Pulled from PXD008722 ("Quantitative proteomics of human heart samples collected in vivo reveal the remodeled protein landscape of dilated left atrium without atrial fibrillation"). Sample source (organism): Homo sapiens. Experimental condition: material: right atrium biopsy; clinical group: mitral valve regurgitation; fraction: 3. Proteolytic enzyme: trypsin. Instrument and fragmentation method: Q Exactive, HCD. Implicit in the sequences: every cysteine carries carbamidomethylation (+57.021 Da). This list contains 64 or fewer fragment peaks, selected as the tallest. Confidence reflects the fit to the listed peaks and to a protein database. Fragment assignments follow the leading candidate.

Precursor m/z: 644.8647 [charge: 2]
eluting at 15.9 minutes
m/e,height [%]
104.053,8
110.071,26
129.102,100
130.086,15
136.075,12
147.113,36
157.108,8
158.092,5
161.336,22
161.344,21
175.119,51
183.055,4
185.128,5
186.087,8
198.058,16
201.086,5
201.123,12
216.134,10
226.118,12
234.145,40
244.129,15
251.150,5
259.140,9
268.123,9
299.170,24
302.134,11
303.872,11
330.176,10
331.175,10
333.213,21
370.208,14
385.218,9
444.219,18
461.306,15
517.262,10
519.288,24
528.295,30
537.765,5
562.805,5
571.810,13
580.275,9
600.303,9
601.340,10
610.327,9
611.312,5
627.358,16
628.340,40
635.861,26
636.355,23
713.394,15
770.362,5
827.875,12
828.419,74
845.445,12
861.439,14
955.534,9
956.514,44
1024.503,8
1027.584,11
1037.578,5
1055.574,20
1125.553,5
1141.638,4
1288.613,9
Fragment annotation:
129.102	y1-18
828.419	b7
956.514	b8
234.145	y2
147.113	y1
528.295	b9^2
635.861	p-18^2
519.288	b9-18^2
636.355	p-17^2
333.213	y3
1055.574	b9
130.086	y1-17
244.129	int(N(deam)K)
461.306	y4
713.394	b6
571.810	b10^2
1027.584	a9
216.134	y2-18
385.218	b3
600.303	b5
1037.578	b9-18
562.805	b10-18^2
Ranked matches:
1) RIDTNLN(deam)KVSK	99%
Matched intensity: 52%
Protein match: Succinate dehydrogenase [ubiquinone] iron-sulfur subunit, mitochondrial (SDHB, P21912)
Residues: 116-126
Protein's organism: Homo sapiens
Observed mass: 1287.715 Da
Order not fixed by the main ion series: R1-D3, T4-N5